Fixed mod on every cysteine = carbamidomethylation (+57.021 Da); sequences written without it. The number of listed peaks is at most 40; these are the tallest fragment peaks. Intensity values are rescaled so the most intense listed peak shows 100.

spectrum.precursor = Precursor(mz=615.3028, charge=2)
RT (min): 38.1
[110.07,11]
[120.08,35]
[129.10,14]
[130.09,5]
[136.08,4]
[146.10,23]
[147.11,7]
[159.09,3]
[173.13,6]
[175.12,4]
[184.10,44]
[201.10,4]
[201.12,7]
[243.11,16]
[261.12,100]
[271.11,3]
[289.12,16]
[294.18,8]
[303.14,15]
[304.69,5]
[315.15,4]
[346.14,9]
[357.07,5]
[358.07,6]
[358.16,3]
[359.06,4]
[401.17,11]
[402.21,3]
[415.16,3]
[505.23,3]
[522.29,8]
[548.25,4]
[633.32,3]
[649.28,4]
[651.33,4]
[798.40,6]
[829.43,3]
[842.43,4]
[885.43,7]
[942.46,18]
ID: DGK[Succinyl]WQIVHF [tentative, 50%] or something unlisted [tentative, 50%]
Precursor neutral mass: 1228.591 Da
Ions assigned: 110.07 (immonium H), 120.08 (immonium F), 159.09 (immonium W), 303.14 (y2), 401.17 (b3), 402.21 (y3), 829.43 (y6)

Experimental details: Sample origin: Mus musculus. Brain tissue lysed in urea buffer with nicotinamide and trichostatin A, trypsin-digested, succinyllysine peptides enriched with antibody beads, C18 ZipTip desalting; EASY-nLC 1200 reverse-phase gradient, Q Exactive HF(-X) data-dependent HCD, label-free quantification. Sample details: strain: C57BL/6; material: brain tissue; treatment: sham (saline injection); time: 3 days after surgery; extract: succinyllysine-enriched peptides. Digestion: trypsin. Precursors were fragmented using HCD; instrument: Q Exactive HF.